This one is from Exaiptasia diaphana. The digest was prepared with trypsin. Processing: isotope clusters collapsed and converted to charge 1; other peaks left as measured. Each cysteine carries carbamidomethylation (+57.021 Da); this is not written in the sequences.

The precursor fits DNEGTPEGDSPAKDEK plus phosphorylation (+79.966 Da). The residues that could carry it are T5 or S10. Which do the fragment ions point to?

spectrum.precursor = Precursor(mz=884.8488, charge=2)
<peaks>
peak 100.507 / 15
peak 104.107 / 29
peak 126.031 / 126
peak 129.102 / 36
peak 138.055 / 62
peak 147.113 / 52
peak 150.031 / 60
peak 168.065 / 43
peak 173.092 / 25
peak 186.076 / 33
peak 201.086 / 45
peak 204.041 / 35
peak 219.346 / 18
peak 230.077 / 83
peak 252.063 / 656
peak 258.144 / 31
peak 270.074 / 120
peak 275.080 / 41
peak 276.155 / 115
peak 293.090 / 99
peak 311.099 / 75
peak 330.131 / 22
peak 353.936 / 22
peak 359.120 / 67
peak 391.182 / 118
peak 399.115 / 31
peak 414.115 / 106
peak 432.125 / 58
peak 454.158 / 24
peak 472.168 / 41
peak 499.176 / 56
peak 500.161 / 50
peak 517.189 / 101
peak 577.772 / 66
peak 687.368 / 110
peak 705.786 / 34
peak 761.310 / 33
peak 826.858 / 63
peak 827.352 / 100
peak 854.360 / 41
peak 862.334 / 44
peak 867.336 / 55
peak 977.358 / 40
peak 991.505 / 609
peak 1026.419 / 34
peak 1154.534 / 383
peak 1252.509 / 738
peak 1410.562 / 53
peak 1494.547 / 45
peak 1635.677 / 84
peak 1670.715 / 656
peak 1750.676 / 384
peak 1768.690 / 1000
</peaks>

Take b5 at 517.189, y7 at 854.360 and y11 at 1252.509: this evidence fits S10 and not T5. The peptide is DNEGTPEGDS[+79.9663]PAKDEK, with the modification on S10.

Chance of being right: 99%
Peak assignments:
1768.690,precursor
1252.509,y11
1154.534,y11-98
391.182,y3
276.155,y2
687.368,y6
517.189,b5
230.077,b2
359.120,b3
577.772,y11-98^2
499.176,b5-18
147.113,y1
500.161,b5-17
854.360,y7
129.102,y1-18
705.786,y13^2
1026.419,y9
761.310,y14-18^2
258.144,y2-18
399.115,b4-17